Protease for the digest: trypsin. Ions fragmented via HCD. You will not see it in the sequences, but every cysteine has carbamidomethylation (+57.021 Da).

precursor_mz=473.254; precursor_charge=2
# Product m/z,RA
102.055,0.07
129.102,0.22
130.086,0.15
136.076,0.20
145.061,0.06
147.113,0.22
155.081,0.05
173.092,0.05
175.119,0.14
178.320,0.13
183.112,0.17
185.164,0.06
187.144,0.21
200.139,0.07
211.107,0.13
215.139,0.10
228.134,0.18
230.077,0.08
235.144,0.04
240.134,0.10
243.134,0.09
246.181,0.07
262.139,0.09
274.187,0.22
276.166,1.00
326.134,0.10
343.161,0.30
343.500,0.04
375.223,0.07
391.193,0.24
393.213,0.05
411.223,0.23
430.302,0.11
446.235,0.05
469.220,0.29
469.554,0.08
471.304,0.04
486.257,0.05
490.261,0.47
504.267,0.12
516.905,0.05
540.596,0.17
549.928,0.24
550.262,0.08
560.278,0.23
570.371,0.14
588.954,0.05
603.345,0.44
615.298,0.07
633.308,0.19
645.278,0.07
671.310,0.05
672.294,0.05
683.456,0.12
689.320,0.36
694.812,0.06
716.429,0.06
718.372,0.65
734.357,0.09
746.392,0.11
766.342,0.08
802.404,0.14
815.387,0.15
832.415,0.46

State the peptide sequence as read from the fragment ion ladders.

Precursor (2+) at m/z 473.254: neutral mass 944.493 Da.

The y series goes from the C-terminus, and its starting value is water plus a proton (19.018):
y1 175.119: +156.101 = R
y2 276.166: +101.047 = T
y3 391.193: +115.027 = D
y4 490.261: +99.068 = V
y5 603.345: +113.084 = L/I
y6 718.372: +115.027 = D
y7 832.415: +114.043 = N
What remains between the final y ion and the whole peptide (MH+)? 113.09 = L/I

b ions, from the N-terminus, starting at a proton (1.007):
b2 228.134: +227.127 = possibly A + R, or L/I + N, or Q + V (order not shown)
b3 343.161: +115.027 = D

Answer: the peptide is LNDLVDTR, with calculated mass 944.493 Da. Telling L from I takes more than these masses.

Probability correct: 99%
Peak assignments: 175.119 -> y1, 200.139 -> a2, 211.107 -> b2-NH3, 228.134 -> b2, 230.077 -> int. ND, 276.166 -> y2, 326.134 -> b3-NH3, 343.161 -> b3, 391.193 -> y3, 490.261 -> y4, 603.345 -> y5, 718.372 -> y6, 815.387 -> y7-NH3, 832.415 -> y7